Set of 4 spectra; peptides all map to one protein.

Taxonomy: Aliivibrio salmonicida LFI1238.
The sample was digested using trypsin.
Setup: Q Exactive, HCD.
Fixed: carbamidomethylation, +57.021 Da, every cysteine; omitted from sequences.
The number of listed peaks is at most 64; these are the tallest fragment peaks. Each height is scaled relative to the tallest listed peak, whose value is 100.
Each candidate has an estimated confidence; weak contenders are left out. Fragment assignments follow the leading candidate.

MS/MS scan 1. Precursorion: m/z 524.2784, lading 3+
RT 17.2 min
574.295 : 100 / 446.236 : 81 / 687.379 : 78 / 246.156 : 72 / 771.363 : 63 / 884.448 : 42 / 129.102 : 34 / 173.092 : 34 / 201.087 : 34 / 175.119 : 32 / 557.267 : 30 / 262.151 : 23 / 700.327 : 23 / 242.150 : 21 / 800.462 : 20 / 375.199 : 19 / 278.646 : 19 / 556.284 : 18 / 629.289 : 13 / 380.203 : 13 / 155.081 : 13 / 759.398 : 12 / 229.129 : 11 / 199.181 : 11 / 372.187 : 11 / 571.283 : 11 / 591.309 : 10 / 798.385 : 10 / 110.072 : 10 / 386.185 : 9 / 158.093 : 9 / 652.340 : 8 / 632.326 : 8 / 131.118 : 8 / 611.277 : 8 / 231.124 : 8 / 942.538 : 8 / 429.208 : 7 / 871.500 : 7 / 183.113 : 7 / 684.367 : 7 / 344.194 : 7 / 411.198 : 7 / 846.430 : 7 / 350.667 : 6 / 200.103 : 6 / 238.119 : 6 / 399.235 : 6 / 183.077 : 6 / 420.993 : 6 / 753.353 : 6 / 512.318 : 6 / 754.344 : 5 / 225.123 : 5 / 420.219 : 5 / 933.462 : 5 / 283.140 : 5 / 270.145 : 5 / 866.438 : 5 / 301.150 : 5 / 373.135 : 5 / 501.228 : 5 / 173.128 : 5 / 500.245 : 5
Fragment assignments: 175.119 -> y1+ | 246.156 -> y2+ | 375.199 -> y3+ | 446.236 -> y4+ | 574.295 -> y5+ | 687.379 -> y6+ | 344.194 -> y6++ | 800.462 -> y7+ | 871.500 -> y8+ | 942.538 -> y9+ | 201.087 -> b2+ | 373.135 -> b4+ | 501.228 -> b5+ | 629.289 -> b6+ | 700.327 -> b7+ | 350.667 -> b7++ | 771.363 -> b8+ | 386.185 -> b8++ | 884.448 -> b9+ | 158.093 -> y1-NH3+ | 229.129 -> y2-NH3+ | 429.208 -> y4-NH3+ | 556.284 -> y5-H2O+ | 557.267 -> y5-NH3+ | 278.646 -> y5-H2O++ | 183.077 -> b2-H2O+ | 611.277 -> b6-H2O+ | 753.353 -> b8-H2O+ | 754.344 -> b8-NH3+ | 866.438 -> b9-H2O+ | 173.092 -> a2+ | 200.103 -> QA internal | 242.150 -> LQ internal | 301.150 -> GDK internal | 372.187 -> DKQ internal | 399.235 -> KQAA internal
Assignment: AEGDKQAAILQAEAR 0.99

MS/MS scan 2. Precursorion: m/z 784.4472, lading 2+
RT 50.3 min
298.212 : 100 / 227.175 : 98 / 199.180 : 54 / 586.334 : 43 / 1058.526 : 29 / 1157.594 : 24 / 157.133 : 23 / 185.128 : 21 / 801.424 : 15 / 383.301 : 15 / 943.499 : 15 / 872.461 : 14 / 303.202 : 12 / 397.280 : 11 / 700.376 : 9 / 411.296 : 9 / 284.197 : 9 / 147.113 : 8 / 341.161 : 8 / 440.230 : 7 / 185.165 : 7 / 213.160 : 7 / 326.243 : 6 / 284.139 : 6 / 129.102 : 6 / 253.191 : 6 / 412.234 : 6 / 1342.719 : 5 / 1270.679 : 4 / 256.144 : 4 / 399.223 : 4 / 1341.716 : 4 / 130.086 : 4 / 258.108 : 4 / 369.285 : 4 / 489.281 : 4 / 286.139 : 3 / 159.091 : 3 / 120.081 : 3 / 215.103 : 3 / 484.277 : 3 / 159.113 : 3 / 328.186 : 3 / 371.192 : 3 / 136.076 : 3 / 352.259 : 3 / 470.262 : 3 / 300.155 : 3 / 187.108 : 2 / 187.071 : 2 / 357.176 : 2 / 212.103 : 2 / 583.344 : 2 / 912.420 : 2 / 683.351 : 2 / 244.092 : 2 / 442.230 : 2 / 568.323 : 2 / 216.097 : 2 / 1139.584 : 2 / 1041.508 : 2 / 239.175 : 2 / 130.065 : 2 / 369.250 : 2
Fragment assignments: 147.113 -> y1+ | 303.202 -> y3+ | 489.281 -> y4+ | 586.334 -> y5+ | 700.376 -> y6+ | 801.424 -> y7+ | 872.461 -> y8+ | 943.499 -> y9+ | 1058.526 -> y10+ | 1157.594 -> y11+ | 1270.679 -> y12+ | 1341.716 -> y13+ | 227.175 -> b2+ | 298.212 -> b3+ | 411.296 -> b4+ | 129.102 -> y1-H2O+ | 130.086 -> y1-NH3+ | 683.351 -> y6-NH3+ | 1041.508 -> y10-NH3+ | 1139.584 -> y11-H2O+ | 199.180 -> a2+ | 383.301 -> a4+ | 157.133 -> LA-CO internal | 185.128 -> LA internal | 185.165 -> IV-CO internal | 187.071 -> DA internal | 187.108 -> VD-CO internal | 212.103 -> NP internal | 213.160 -> IV internal | 215.103 -> VD internal | 216.097 -> TN internal | 256.144 -> PW-CO internal | 258.108 -> DAA internal | 284.139 -> PW internal | 284.197 -> AIV internal | 286.139 -> VDA internal | 328.186 -> IVD internal | 341.161 -> PWG internal | 357.176 -> VDAA internal | 397.280 -> LAIV internal | 399.223 -> AIVD internal | 440.230 -> PWGV internal | 159.091 -> W immonium | 1342.719 -> y13+ isotope
Assignment: LLAIVDAATNPWGVK 0.99

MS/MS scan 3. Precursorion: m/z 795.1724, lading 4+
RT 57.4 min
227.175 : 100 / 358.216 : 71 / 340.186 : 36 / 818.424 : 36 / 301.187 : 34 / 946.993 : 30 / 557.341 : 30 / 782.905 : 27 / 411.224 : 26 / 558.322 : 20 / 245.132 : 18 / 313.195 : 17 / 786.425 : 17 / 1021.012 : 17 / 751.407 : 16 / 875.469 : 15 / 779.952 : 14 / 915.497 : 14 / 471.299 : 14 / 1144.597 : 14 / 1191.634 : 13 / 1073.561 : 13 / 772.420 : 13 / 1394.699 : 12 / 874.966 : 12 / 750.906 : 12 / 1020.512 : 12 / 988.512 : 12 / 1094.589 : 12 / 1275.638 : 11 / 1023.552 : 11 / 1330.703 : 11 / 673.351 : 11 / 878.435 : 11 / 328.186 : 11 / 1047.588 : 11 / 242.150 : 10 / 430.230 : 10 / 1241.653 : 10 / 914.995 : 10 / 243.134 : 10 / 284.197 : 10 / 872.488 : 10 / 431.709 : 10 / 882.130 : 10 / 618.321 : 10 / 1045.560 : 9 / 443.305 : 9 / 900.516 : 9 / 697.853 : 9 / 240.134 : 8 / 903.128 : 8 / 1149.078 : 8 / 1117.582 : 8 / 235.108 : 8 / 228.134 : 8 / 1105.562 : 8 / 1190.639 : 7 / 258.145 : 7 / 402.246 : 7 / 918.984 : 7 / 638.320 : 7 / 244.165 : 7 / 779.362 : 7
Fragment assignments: 244.165 -> y2+ | 301.187 -> y3+ | 430.230 -> y4+ | 558.322 -> y5+ | 673.351 -> y6+ | 772.420 -> y7+ | 258.145 -> y7+++ | 900.516 -> y8+ | 1047.588 -> y9+ | 1394.699 -> y12+ | 697.853 -> y12++ | 782.905 -> y14++ | 818.424 -> y15++ | 874.966 -> y16++ | 946.993 -> y18++ | 1020.512 -> y19++ | 1105.562 -> y21++ | 1149.078 -> y22++ | 903.128 -> y26+++ | 227.175 -> b2+ | 358.216 -> b3+ | 471.299 -> b4+ | 1330.703 -> y12-CH4SO+ | 750.906 -> y14-CH4SO++ | 786.425 -> y15-CH4SO++ | 914.995 -> y18-CH4SO++ | 988.512 -> y19-CH4SO++ | 1073.561 -> y21-CH4SO++ | 443.305 -> a4+ | 242.150 -> IAG internal | 243.134 -> LE internal | 245.132 -> IM internal | 340.186 -> PLE internal | 411.224 -> PLEA internal | 751.407 -> y14-CH4SO++ isotope | 875.469 -> y16++ isotope | 915.497 -> y18-CH4SO++ isotope | 1021.012 -> y19++ isotope
Assignment: IIMLPLEASGLM[Oxidation]GSIAGIAEM[Oxidation]FKVDKEGPK 0.99

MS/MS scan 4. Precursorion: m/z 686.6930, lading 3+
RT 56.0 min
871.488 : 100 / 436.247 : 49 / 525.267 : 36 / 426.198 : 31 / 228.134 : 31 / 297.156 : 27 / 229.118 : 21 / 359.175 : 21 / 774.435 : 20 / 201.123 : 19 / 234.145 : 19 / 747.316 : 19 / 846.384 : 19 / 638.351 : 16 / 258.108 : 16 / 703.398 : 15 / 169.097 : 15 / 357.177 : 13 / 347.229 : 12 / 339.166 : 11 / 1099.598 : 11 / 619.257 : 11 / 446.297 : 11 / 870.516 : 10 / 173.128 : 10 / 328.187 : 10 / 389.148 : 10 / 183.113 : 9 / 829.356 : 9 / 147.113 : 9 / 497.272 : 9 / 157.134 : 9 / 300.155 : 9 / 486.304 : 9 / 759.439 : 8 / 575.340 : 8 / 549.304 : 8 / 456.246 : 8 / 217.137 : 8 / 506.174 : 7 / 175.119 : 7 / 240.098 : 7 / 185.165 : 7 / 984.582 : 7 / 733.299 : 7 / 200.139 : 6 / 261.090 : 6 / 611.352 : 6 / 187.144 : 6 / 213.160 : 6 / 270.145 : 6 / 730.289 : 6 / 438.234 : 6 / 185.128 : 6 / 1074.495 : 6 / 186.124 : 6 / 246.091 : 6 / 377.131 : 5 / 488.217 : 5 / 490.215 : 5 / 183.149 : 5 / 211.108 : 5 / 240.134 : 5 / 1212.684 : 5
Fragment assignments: 147.113 -> y1+ | 234.145 -> y2+ | 347.229 -> y3+ | 446.297 -> y4+ | 575.340 -> y5+ | 703.398 -> y6+ | 774.435 -> y7+ | 871.488 -> y8+ | 436.247 -> y8++ | 1099.598 -> y10+ | 1212.684 -> y11+ | 228.134 -> b2+ | 359.175 -> b3+ | 490.215 -> b4+ | 619.257 -> b5+ | 747.316 -> b6+ | 846.384 -> b7+ | 1074.495 -> b9+ | 211.108 -> b2-NH3+ | 730.289 -> b6-NH3+ | 829.356 -> b7-NH3+ | 200.139 -> a2+ | 169.097 -> PA internal | 173.128 -> IS-CO internal | 183.113 -> IS-H2O internal | 185.165 -> VL-CO internal | 201.123 -> IS internal | 213.160 -> VL internal | 229.118 -> LD internal | 240.098 -> EQ-H2O internal | 246.091 -> NM internal | 258.108 -> EQ internal | 261.090 -> ME internal | 297.156 -> PAQ internal | 328.187 -> VLD internal | 339.166 -> EQV-H2O internal | 357.177 -> EQV internal | 377.131 -> NMM internal | 389.148 -> MEQ internal | 426.198 -> PAQE internal | 456.246 -> QVLD internal | 488.217 -> MEQV internal | 506.174 -> NMME internal | 525.267 -> PAQEV internal | 638.351 -> PAQEVI internal
Assignment: INMMEQVLDIPAQEVISK 0.99

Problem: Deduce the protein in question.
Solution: Protein QmcA (VSAL_II0280, B6EQQ6).

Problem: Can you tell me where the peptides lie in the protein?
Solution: INMMEQVLDIPAQEVISK (63-80), LLAIVDAATNPWGVK (143-157), AEGDKQAAILQAEAR (215-229), IIMLPLEASGLMGSIAGIAEMFKVDKEGPK (278-307).

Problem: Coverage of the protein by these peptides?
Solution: 25% of the sequence (78 out of 307 residues).